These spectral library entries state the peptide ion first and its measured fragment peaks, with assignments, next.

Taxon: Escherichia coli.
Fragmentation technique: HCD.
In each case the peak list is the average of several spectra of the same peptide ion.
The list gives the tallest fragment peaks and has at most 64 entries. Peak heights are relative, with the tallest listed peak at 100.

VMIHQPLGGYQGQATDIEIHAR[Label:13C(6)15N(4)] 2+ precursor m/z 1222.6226
90.095; 4
92.564; 2
93.045; 5
101.071; 4 [Imm-Q]
110.071; 100 [Imm-H]
120.081; 4
129.102; 4
136.075; 7 [Imm-Y]
137.116; 3
138.066; 2
155.092; 22
155.117; 6
164.118; 7
166.061; 5
167.092; 3
175.118; 5
183.149; 4
185.127; 15 [y1]
203.121; 12 [a2]
209.103; 3 [internal HA]
221.128; 3
223.155; 10 [internal IH-CO]
228.134; 2 [internal LGG]
231.116; 18 [b2]
234.123; 4
243.108; 3
248.114; 3
249.098; 9
251.150; 17 [internal IH]
256.164; 6 [y2]
266.124; 38 [internal HQ]
268.177; 4
294.119; 3
323.153; 5
375.199; 5
379.209; 12 [internal IHQ]
382.190; 5 [internal MIH]
393.223; 10 [y3]
410.184; 6
436.217; 3
453.263; 20 [a4]
460.254; 3
481.258; 24 [b4]
496.233; 3
498.284; 22
506.306; 13 [y4]
510.249; 4 [internal MIHQ]
538.243; 3
581.321; 3 [a5]
609.317; 17 [b5]
635.348; 5 [y5]
748.432; 26 [y6]
863.458; 4 [y7]
913.556; 4
964.503; 4 [y8]
973.486; 3 [y18-H2O^2]
1035.542; 5 [y9]
1085.601; 3
1220.624; 7 [y11]
1342.702; 3
1348.674; 2 [y12]
1568.755; 2 [y14]
1625.782; 5 [y15]
1835.923; 15 [y17]
Probability correct: 99%

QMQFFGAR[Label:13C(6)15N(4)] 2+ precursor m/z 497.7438
90.095; 14
91.054; 7
92.563; 7
101.071; 53 [a1]
103.054; 5
104.053; 12 [Imm-M]
110.071; 13
117.063; 5
120.081; 97 [Imm-F]
120.095; 11
122.060; 6
122.084; 11
122.097; 11
129.066; 8 [internal GA]
129.102; 10
136.075; 23
137.116; 9
155.127; 10
166.097; 31
167.081; 100
167.103; 33
169.133; 7
184.108; 20
185.127; 59 [y1]
195.076; 5
201.123; 4
205.097; 8 [internal FG]
213.087; 7
214.100; 42
215.084; 12
217.136; 12
230.128; 8
231.112; 17
232.111; 5 [a2]
233.164; 5
238.140; 10
242.095; 29 [b2-H2O]
243.079; 15 [b2-NH3]
245.131; 9
248.139; 9
254.195; 10
256.163; 4 [y2]
258.123; 8
260.105; 11 [b2]
267.148; 8
278.148; 5
295.161; 23
313.185; 35 [y3]
333.191; 4
352.165; 8 [internal FFG]
370.153; 10 [b3-H2O]
371.137; 16 [b3-NH3]
406.174; 6
442.229; 14
460.253; 42 [y4]
518.307; 7
546.301; 6
589.298; 4
607.321; 39 [y5]
665.375; 11
717.364; 4
718.354; 16 [y6-NH3]
735.380; 23 [y6]
866.416; 6 [y7]
Probability correct: 99%

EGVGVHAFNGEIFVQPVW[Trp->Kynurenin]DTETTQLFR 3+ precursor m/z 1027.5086
101.072; 19 [Imm-Q]
120.081; 100 [Imm-F]
129.103; 31
136.076; 24
169.134; 25 [internal PV-CO]
175.119; 33 [y1]
197.128; 24 [internal PV]
201.123; 11
219.149; 13 [internal FV-CO]
228.135; 16 [internal VQ]
247.144; 16 [internal FV]
303.319; 33
322.186; 11 [y2]
387.204; 13 [internal PVW[Trp->Kynurenin]]
532.292; 17
549.256; 33 [b11^2]
576.826; 14
605.797; 30 [b12^2]
679.330; 21 [b13^2]
739.872; 13 [y12-H2O^2]
748.871; 39 [y12^2]
765.412; 26 [y6]
766.435; 15
803.894; 27 [y13-H2O^2]
879.533; 20
894.461; 15 [y7]
928.467; 14
969.499; 14
971.494; 13
995.512; 41 [y8]
1009.521; 16
1018.010; 22
1018.526; 29
1018.991; 23
1021.526; 20
1022.503; 11
1023.567; 15
1029.502; 17
1035.527; 16
1072.586; 19
1079.494; 15 [b11-H2O]
1097.503; 57 [b11]
1098.520; 24 [b11+i]
1110.539; 37 [y9]
1135.585; 30
1150.571; 14
1170.642; 17
1173.609; 22
1185.117; 13
1210.583; 51 [b12]
1279.619; 16
1300.618; 43 [y10]
1306.162; 23
1357.650; 26 [b13]
1363.688; 38
1364.207; 27
1399.688; 14 [y11]
1413.227; 11
1413.720; 24
1456.738; 29 [b14]
1496.740; 97 [y12]
1584.783; 16 [b15]
1585.790; 18 [b15+i]
1624.817; 13 [y13]
Probability correct: 99%

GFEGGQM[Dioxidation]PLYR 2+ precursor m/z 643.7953
101.072; 15 [Imm-Q]
102.055; 19 [Imm-E]
104.053; 9 [Imm-M]
110.072; 30
120.081; 52 [Imm-F]
129.102; 37
130.087; 18
134.993; 12
136.076; 29 [Imm-Y]
147.113; 26
155.082; 7
159.092; 9
169.061; 7
169.133; 7
171.113; 12
173.093; 7
175.120; 54 [y1]
177.102; 100 [a2]
178.054; 28
181.097; 6
181.134; 7
185.165; 12
187.145; 8
201.087; 8
201.124; 9
204.134; 6
205.098; 46 [b2]
209.129; 10
210.026; 31
213.161; 17
215.139; 7
216.608; 9
216.633; 7
218.150; 7
231.098; 28
243.108; 7 [internal GGQ]
262.056; 11
277.118; 8 [internal FE]
303.422; 12
338.183; 18 [y2]
354.141; 9
361.184; 8
471.740; 17
478.754; 8
517.169; 8
528.278; 9
548.319; 56 [y4]
603.284; 7
625.367; 23
626.351; 11
634.320; 19
634.805; 20
635.794; 9
711.351; 31 [y5]
712.342; 8
732.335; 9
839.404; 12 [y6]
845.426; 10
896.430; 24 [y7]
941.474; 13
942.471; 27
953.451; 85 [y8]
1064.478; 7 [y9-H2O]
1082.491; 36 [y9]
Probability correct: 99%

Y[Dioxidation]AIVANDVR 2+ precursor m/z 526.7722
110.071; 12
120.080; 14
120.088; 5
129.102; 13
130.086; 4
136.075; 59 [Imm-Y]
143.117; 4 [internal VA-CO]
147.112; 8
150.055; 3
152.070; 5
157.133; 10 [internal AI-CO]
158.092; 10 [y1-NH3]
159.098; 4
168.064; 20 [a1]
169.096; 4
171.112; 5 [internal VA]
175.118; 35 [y1]
178.316; 29
185.128; 6 [internal AI]
185.163; 14 [internal IV-CO]
187.106; 7 [internal DV-CO]
207.111; 21
213.159; 7 [internal IV]
215.102; 7 [internal DV]
216.102; 3
221.090; 5
223.106; 4
227.100; 14
230.076; 12 [internal ND]
235.106; 24
239.101; 43 [a2]
240.133; 6
249.086; 5 [b2-H2O]
257.160; 7 [y2-NH3]
267.096; 43 [b2]
274.186; 100 [y2]
294.179; 4
301.113; 10 [internal AND]
352.185; 7 [a3]
380.180; 20 [b3]
381.251; 7
389.212; 5 [y3]
419.228; 12
426.277; 11
443.305; 22
476.739; 9
479.246; 11 [b4]
503.254; 18 [y4]
517.264; 10
557.266; 4 [y5-NH3]
574.291; 85 [y5]
606.279; 12
673.359; 93 [y6]
689.362; 13
690.371; 15
705.346; 12
786.442; 28 [y7]
818.426; 11
837.450; 23
857.473; 13 [y8]
870.453; 6
889.457; 6
952.475; 23
957.486; 8
Probability correct: 99%